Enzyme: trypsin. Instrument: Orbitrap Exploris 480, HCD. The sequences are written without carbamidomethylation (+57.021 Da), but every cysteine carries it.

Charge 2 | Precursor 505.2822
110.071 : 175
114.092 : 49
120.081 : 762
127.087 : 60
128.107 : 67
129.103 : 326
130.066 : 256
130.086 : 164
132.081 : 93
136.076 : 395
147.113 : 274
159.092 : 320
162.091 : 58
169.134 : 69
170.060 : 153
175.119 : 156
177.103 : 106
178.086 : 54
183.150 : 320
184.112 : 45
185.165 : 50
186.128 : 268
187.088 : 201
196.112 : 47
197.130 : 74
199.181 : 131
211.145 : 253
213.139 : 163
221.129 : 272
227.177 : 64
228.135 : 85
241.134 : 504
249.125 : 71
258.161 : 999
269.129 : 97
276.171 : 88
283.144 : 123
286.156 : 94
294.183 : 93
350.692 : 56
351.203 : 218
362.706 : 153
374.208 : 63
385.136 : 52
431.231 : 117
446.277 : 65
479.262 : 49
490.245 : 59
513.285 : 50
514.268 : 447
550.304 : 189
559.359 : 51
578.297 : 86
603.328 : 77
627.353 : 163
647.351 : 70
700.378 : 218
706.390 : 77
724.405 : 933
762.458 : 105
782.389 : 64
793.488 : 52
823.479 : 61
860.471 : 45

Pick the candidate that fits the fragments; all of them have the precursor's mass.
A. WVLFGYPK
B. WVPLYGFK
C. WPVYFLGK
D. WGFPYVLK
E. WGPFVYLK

B
The counts of b and y ions that match are 6 for A, 9 for B, 3 for C, 2 for D and 2 for E.

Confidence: 0.99
Interpreted peaks:
120.08  immonium F
129.10  y1-H2O+
130.09  y1-NH3+
136.08  immonium Y
147.11  y1+
159.09  immonium W
169.13  int. VP-CO
183.15  int. PL-CO
197.13  int. VP
211.15  int. PL
249.13  y4-NH3++
258.16  a2+
276.17  y2-H2O+
286.16  b2+
294.18  y2+
351.20  y3+
362.71  y6++
374.21  int. PLY
431.23  int. PLYG
514.27  y4+
578.30  int. PLYGF
627.35  y5+
724.41  y6+
823.48  y7+